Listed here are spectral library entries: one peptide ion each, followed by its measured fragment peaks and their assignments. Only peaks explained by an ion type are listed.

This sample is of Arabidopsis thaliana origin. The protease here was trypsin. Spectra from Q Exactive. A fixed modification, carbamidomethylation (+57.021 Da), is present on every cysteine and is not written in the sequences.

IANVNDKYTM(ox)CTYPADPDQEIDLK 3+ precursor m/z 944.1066
mz: 129.103; int: 97; ann: y_1-H2O+
mz: 136.076; int: 257; ann: imm(Y)
mz: 141.103; int: 69; ann: internal PA-CO
mz: 147.113; int: 73; ann: y_1+
mz: 157.135; int: 146; ann: a_2+
mz: 169.098; int: 120; ann: internal PA
mz: 185.130; int: 153; ann: b_2+
mz: 186.089; int: 42; ann: internal AN
mz: 186.125; int: 113; ann: internal NV-CO
mz: 214.119; int: 69; ann: internal NV
mz: 260.198; int: 133; ann: y_2+
mz: 284.125; int: 252; ann: internal PAD
mz: 299.172; int: 283; ann: b_3+
mz: 341.147; int: 38; ann: internal PDQ
mz: 370.247; int: 107; ann: a_4+
mz: 375.225; int: 92; ann: y_3+
mz: 398.240; int: 97; ann: b_4+
mz: 470.187; int: 109; ann: internal PDQE
mz: 488.312; int: 36; ann: y_4+
mz: 583.274; int: 80; ann: internal PDQEI
mz: 620.807; int: 228; ann: y_11++
mz: 627.313; int: 41; ann: b_6+
mz: 698.300; int: 177; ann: internal PDQEID
mz: 728.384; int: 76; ann: y_6-NH3+
mz: 745.418; int: 149; ann: y_6+
mz: 918.456; int: 83; ann: b_8+
mz: 957.493; int: 925; ann: y_8+
mz: 1072.525; int: 168; ann: y_9+
mz: 1143.552; int: 120; ann: y_10+
mz: 1166.541; int: 41; ann: b_10+
mz: 1240.610; int: 999; ann: y_11+
mz: 1403.668; int: 127; ann: y_12+
Conf.: very high

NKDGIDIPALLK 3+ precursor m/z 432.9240
mz: 129.103; int: 504; ann: y_1-H2O+
mz: 130.087; int: 219; ann: y_1-NH3+
mz: 147.113; int: 399; ann: y_1+
mz: 226.119; int: 164; ann: b_2-NH3+
mz: 243.147; int: 117; ann: b_2+
mz: 260.198; int: 269; ann: y_2+
mz: 271.190; int: 389; ann: y_5++
mz: 282.182; int: 774; ann: internal IPA
mz: 358.174; int: 114; ann: b_3+
mz: 373.282; int: 170; ann: y_3+
mz: 395.266; int: 174; ann: internal IPAL
mz: 444.321; int: 195; ann: y_4+
mz: 541.373; int: 999; ann: y_5+
mz: 643.307; int: 643; ann: b_6+
Conf.: very high

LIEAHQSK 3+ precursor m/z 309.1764
mz: 129.103; int: 999; ann: y_1-H2O+
mz: 130.087; int: 579; ann: y_1-NH3+
mz: 147.114; int: 726; ann: y_1+
mz: 199.182; int: 336; ann: a_2+
mz: 250.135; int: 200; ann: y_4++
mz: 337.163; int: 170; ann: internal AHQ
mz: 341.172; int: 158; ann: y_6-H2O++
mz: 344.195; int: 178; ann: y_3-H2O+
mz: 345.183; int: 318; ann: y_3-NH3+
mz: 362.204; int: 178; ann: y_3+
mz: 499.264; int: 184; ann: y_4+
mz: 570.301; int: 221; ann: y_5+
mz: 699.346; int: 274; ann: y_6+
Conf.: very high